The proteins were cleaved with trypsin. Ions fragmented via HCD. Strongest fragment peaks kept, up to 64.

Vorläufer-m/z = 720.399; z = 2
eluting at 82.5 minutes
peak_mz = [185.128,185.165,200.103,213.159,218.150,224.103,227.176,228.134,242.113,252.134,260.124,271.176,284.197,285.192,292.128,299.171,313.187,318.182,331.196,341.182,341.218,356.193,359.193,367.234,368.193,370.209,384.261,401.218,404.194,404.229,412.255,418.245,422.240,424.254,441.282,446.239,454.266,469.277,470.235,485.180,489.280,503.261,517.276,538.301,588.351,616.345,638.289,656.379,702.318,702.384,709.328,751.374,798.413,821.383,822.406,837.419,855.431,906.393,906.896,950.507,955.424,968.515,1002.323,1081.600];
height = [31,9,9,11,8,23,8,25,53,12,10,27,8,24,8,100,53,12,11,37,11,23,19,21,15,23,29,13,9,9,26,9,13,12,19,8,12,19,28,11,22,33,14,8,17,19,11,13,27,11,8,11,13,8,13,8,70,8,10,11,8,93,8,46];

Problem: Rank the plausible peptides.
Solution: ASTVILGTNLHDAK
How sure: almost certain, 99%

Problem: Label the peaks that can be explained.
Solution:
y2	218.15
y4	470.24
y7	798.41
y8	855.43
y9	968.52
y10	1081.60
b3	260.12
b4	359.19
y8-H2O	837.42
y9-H2O	950.51
b3-H2O	242.11
b4-H2O	341.18
b5-H2O	454.27
a4	331.20
int. ILG	284.20

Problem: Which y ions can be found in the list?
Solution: y2, y4, y7, y8, y9 and y10.